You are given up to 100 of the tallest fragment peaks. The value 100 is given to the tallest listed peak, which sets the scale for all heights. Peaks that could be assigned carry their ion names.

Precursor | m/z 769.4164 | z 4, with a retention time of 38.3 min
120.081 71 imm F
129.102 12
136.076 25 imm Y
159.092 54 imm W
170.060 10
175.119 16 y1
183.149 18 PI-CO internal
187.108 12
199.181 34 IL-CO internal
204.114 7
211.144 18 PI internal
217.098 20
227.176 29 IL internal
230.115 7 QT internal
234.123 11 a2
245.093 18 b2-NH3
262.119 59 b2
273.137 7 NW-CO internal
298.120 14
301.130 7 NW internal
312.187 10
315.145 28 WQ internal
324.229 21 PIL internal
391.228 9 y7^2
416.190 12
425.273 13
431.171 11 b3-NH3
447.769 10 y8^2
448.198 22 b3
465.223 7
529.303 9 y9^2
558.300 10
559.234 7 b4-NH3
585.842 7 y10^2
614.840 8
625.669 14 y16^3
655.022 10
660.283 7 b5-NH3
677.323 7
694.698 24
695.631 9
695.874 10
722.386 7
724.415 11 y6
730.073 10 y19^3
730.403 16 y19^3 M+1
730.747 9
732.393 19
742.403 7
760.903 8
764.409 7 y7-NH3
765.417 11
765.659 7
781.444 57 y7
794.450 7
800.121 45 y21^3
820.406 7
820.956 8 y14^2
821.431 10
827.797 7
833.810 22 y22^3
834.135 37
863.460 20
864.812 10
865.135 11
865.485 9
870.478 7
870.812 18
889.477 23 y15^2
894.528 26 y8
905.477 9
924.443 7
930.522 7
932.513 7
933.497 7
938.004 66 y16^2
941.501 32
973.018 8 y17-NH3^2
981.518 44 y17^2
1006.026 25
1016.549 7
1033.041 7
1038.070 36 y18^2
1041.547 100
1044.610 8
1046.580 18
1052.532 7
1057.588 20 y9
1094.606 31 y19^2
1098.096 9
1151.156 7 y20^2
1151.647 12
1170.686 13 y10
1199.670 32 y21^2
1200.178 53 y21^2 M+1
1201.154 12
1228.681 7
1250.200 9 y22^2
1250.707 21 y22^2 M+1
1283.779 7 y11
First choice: FNWQTPILLSPHNQDILYLGGNKLHR
Probability correct: 99%
Modifications: none
Chemical formula: C142H216N40O37
Monoisotopic mass: 3073.6250 Da
Precursor error: +3.7 ppm
Bond coverage: 18 of 25
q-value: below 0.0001
Protein match: Glycosyl hydrolase BNR repeat-containing protein (Celly_1400, F0RHW3)
Position in protein: 587-612
Observed mass: 3073.636 Da
Order taken from the database: F1-N2, N13-D15, G21-H25

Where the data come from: Species in the dataset: Cellulophaga lytica and Pseudosulfitobacter pseudonitzschiae. Sample details: material: cells from agar colonies; medium: RMAR agar (1.2% agar). Digestion was done with trypsin. For these measurements the instrument was Orbitrap Exploris 480 and fragmentation was done by HCD.